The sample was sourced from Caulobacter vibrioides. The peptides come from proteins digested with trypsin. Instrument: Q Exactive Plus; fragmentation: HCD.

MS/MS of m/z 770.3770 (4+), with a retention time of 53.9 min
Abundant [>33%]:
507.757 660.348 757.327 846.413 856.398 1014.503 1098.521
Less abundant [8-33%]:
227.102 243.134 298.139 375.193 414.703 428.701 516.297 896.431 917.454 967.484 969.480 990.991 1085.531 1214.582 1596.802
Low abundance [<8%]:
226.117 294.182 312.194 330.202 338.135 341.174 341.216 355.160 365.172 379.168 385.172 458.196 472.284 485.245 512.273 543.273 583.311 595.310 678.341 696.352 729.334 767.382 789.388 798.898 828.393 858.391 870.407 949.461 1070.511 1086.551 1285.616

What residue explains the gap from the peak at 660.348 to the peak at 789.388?
Here the gap is 129.040, a match for glutamate (E) with its residue mass of 129.043.

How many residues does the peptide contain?
A total of 30 residues.

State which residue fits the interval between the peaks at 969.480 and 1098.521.
The distance between the peaks is 129.041, which fits the residue mass of glutamate (E), 129.043.

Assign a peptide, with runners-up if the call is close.
GERDPMAVIEPEASPLTAEAPAGEGSPMLR (0.99)

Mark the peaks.
1014.503 [y10] | 856.398 [b8] | 1098.521 [b10] | 846.413 [y8] | 507.757 [y10++] | 757.327 [b7] | 660.348 [y6] | 917.454 [y9] | 969.480 [b9] | 1596.802 [y16] | 428.701 [b8++] | 1214.582 [y12] | 516.297 [y4] | 227.102 [int(EP)] | 414.703 [y8-H2O++] | 1085.531 [y11] | 990.991 [y20++] | 298.139 [int(PEA)] | 243.134 [int(IE)] | 595.310 [int(PEASPL)] | 543.273 [y11++] | 1285.616 [y13] | 385.172 [int(PEAS)] | 828.393 [y8-H2O] | 789.388 [y7] | 355.160 [int(PAGE)] | 485.245 [b9++] | 798.898 [y16++] | 379.168 [b7++] | 512.273 [int(PLTAE)] | 583.311 [int(PLTAEA)] | 458.196 [b4] | 729.334 [a7] | 226.117 [int(PAG)]

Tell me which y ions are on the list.
y4, y6, y7, y8, y9, y10, y11, y12, y13, y16 and y20.

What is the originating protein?
DUF4167 domain-containing protein (CCNA_00920, A0A0H3C6N5), residues 272 to 301.